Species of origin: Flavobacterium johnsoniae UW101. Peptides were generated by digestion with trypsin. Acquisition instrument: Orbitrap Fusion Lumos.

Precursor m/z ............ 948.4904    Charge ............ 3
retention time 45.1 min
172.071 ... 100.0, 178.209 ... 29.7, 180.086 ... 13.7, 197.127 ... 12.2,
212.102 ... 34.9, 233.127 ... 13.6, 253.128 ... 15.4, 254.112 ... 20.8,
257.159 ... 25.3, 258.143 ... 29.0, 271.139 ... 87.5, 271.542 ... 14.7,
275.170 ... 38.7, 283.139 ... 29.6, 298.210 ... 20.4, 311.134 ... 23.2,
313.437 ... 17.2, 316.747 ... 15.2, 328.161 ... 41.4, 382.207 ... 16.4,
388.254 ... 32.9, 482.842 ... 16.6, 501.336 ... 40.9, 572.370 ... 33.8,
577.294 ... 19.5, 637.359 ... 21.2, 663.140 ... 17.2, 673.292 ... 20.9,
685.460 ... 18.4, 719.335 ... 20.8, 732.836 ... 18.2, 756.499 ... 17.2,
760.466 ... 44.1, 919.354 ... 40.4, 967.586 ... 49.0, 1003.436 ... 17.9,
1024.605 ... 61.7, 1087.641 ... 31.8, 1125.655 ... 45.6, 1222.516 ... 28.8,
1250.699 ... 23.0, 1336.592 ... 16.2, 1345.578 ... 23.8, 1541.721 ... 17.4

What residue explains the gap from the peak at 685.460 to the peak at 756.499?
Taking the difference yields 71.039, in agreement with alanine (A), residue mass 71.037.

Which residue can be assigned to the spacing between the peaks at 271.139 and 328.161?
It works out to 57.022, which fits glycine (G) (residue mass 57.021).

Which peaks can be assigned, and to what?
y2 +QK = 275.170, y3 +I = 388.254, y4 +L = 501.336, y5 +A = 572.370, y6 +L = 685.460, y7 +A = 756.499, y9 +PN = 967.586, y10 +G = 1024.605, y11 +T = 1125.655, b2 +NG = 172.071, b3 +V = 271.139, b4 +G = 328.161, b13 = 1345.578, b13++ = 673.292, y2-H2O = 257.159, y2-NH3 = 258.143, b3-H2O = 253.128, b3-NH3 = 254.112, b4-NH3 = 311.134, b15-CH4SO = 1541.721, int. PN = 212.102, int. PNA = 283.139, int. LAL = 298.210

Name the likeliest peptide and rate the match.
* NGVGVFDVSHM(ox)GEFLLTGPNALALIQK (99%)

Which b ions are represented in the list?
b2, b3, b4 and b13.

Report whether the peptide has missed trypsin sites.
The peptide contains none.

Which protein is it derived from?
Aminomethyltransferase (gcvT, A5FGS9), residues 41 to 67.